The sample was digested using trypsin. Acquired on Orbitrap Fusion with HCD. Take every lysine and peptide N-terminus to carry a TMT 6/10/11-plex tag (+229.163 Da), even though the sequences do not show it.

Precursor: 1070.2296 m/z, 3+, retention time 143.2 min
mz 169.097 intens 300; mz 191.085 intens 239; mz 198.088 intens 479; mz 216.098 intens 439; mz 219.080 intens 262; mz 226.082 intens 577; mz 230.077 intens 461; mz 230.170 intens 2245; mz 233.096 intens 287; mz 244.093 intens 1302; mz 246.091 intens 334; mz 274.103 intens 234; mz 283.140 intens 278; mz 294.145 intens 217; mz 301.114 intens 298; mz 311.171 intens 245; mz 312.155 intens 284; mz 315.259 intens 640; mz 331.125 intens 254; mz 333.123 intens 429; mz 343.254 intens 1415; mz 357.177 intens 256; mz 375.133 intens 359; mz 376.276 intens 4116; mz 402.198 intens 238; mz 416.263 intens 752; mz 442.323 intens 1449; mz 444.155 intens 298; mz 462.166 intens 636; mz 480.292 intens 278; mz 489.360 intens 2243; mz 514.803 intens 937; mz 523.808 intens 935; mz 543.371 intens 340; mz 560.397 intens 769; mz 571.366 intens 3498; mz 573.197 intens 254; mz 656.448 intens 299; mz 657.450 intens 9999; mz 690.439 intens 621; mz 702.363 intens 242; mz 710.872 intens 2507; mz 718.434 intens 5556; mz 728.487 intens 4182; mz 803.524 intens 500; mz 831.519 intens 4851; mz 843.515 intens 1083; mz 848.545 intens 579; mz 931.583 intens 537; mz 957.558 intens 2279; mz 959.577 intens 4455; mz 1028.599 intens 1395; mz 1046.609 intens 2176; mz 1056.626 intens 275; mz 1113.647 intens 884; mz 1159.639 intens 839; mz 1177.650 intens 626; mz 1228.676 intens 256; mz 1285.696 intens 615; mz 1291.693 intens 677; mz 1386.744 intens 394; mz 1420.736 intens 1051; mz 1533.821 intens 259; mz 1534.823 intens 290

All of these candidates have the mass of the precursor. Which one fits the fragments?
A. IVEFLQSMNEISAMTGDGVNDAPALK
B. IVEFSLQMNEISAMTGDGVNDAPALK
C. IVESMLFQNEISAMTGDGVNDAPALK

A fits best. The number of matched b and y ions is 23 for A, 21 for B and 19 for C.

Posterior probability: 99%
Matched peaks:
* 657.450 = y4+
* 718.434 = b4+
* 831.519 = b5+
* 959.577 = b6+
* 728.487 = y5+
* 376.276 = y1+
* 571.366 = b3+
* 957.558 = y7+
* 230.170 = whole tag
* 489.360 = y2+
* 1046.609 = b7+
* 442.323 = b2+
* 343.254 = b1+
* 1028.599 = b7-H2O+
* 244.093 = int(NE)
* 843.515 = y6+
* 1420.736 = b10+
* 1113.647 = y9+
* 1159.639 = b8-H2O+
* 560.397 = y3+
* 1291.693 = b9+
* 315.259 = a1+
* 462.166 = int(SMNE)
* 1177.650 = b8+
* 690.439 = a4+
* 1285.696 = y11+
* 226.082 = int(NE-H2O)
* 931.583 = a6+
* 803.524 = a5+
* 198.088 = int(QS-H2O)
* 230.077 = int(ND)
* 216.098 = int(QS)
* 333.123 = int(SMN)
* 1386.744 = y12+
* 375.133 = int(MNE)
* 543.371 = a3+
* 246.091 = int(MN)
* 169.097 = int(AP)
* 301.114 = int(NDA)
* 1534.823 = b11+ isotope
* 233.096 = int(MT)
* 1056.626 = y8+
* 219.080 = int(SM)
* 1533.821 = b11+
* 1228.676 = y10+
* 357.177 = int(NEI)
* 331.125 = int(TGDG)
* 191.085 = int(SM-CO)
* 274.103 = int(TGD)